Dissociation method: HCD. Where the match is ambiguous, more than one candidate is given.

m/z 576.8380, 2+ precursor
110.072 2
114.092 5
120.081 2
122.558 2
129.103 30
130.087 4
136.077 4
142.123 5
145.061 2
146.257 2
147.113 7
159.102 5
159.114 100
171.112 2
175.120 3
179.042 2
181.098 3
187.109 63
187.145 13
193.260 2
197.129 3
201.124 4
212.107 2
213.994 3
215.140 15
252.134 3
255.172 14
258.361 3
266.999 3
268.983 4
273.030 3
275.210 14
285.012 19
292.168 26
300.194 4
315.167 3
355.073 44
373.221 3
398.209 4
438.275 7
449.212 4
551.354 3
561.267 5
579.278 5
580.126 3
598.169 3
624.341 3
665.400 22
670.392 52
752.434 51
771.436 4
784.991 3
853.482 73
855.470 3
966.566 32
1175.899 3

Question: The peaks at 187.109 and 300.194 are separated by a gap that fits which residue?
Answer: Delta = 113.085; match: leucine or isoleucine (L/I) (residue mass 113.084).

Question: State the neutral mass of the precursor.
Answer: With 1.00728 as the proton mass, (m/z − 1.00728) × 2 = 1151.661 Da.

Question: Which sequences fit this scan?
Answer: SVITSGGIYKK
Confidence: confident
Runners-up: none close

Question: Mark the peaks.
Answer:
129.103,y1-H2O
130.087,y1-NH3
136.077,imm. Y
145.061,internal SG
147.113,y1
159.114,a2
171.112,internal GI
187.109,b2
187.145,internal IT-CO
197.129,internal IT-H2O
215.140,internal IT
275.210,y2
292.168,internal YK
300.194,b3
315.167,internal SGGI
438.275,y3
551.354,y4
665.400,y6
752.434,y7
853.482,y8
966.566,y9